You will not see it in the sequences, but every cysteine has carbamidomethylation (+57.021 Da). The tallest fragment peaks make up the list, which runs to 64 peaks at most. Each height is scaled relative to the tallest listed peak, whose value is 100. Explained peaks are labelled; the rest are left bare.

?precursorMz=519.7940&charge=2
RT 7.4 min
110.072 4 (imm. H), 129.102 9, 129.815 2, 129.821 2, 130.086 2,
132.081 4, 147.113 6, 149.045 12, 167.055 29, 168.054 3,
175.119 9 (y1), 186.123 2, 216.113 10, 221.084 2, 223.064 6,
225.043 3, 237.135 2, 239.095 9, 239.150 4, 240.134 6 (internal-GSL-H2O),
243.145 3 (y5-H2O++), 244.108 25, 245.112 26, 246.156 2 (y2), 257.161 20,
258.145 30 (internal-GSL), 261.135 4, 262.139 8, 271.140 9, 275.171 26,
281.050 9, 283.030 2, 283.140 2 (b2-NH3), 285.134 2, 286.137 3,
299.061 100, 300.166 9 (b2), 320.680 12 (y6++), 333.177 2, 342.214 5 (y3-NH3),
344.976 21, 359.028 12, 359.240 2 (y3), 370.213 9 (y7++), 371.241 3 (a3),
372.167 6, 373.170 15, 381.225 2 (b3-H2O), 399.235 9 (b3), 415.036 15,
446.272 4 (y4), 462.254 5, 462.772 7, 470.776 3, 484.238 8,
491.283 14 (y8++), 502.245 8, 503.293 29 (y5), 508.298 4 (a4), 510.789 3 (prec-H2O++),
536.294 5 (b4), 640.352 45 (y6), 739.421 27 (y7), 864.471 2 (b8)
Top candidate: GK(gg)VHGSLAR (99%)
Chemical formula: C43H75N17O13 | Monoisotopic mass: 1037.5730 Da | Precursor mass error: +0.4 ppm | Bonds covered: 8 of 8 | Source protein: 40S ribosomal protein S30 (A0A0F7SP60) | Position in protein: 2-10 | Precursor neutral mass: 1037.573 Da | Residues the ladder does not order: none

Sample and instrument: The material is from Phaffia rhodozyma. The sample: strain: CBS 6938; genotype: wild type; material: cells; time: 12 h culture; extract: K-ε-GG ubiquitin remnant peptide enrichment. Proteins were subjected to digestion with trypsin. The measurements used Q Exactive HF-X as the mass spectrometer and HCD for fragmentation.